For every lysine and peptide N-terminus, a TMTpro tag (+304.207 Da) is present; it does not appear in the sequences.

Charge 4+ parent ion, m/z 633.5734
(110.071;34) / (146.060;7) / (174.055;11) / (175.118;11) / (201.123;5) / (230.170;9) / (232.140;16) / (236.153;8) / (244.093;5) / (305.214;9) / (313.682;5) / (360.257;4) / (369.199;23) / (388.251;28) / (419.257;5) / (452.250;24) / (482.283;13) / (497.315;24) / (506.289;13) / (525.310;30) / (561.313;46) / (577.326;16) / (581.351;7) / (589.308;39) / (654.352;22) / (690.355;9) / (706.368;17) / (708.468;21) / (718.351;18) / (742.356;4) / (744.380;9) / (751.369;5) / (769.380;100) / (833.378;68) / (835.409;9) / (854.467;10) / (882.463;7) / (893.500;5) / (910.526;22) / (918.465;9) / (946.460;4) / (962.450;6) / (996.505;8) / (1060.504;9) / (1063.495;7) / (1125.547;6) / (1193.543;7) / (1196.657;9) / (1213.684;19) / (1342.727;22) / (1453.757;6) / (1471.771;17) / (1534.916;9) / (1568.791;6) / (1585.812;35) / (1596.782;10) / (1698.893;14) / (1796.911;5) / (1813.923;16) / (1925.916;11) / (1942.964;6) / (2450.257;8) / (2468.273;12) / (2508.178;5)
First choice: M(+15.99)HEDINEEW(+3.99)ISDKTR - highly likely
Modifications: oxidation on M1 and oxidation to kynurenine on W9 | Calculated monoisotopic mass: 2530.2619 Da | Bonds covered: 11 of 14 | Neutral mass: 2530.264 Da | Order taken from the database: W9-I10, S11-D12, K13-T14
Marked peaks:
769.380,b4-CH4SO
833.378,b4
561.313,a2
589.308,b2
1585.812,y10
110.071,immonium H
525.310,b2-CH4SO
452.250,b1
1342.727,y8
654.352,b3-CH4SO
910.526,y5
708.468,y3
1213.684,y7
718.351,b3
1471.771,y9
1813.923,y12
1698.893,y11
175.118,y1
1196.657,y7-NH3
305.214,tag ion
1060.504,b6
690.355,a3
918.465,a5
996.505,b6-CH4SO
882.463,b5-CH4SO
1453.757,y9-H2O
1942.964,y13
1568.791,y10-NH3
1125.547,b7-CH4SO
1796.911,y12-NH3
893.500,y5-NH3
244.093,internal NE
201.123,internal IS
946.460,b5

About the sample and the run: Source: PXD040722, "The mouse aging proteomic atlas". Sample source (organism): Mus musculus. Recorded for this sample: strain: C57BL/6J; genotype: wild type; mixed in run: ages 6, 15, 24 and 30 months. The peptides result from digestion with trypsin. The peptides were measured on Orbitrap Fusion Lumos.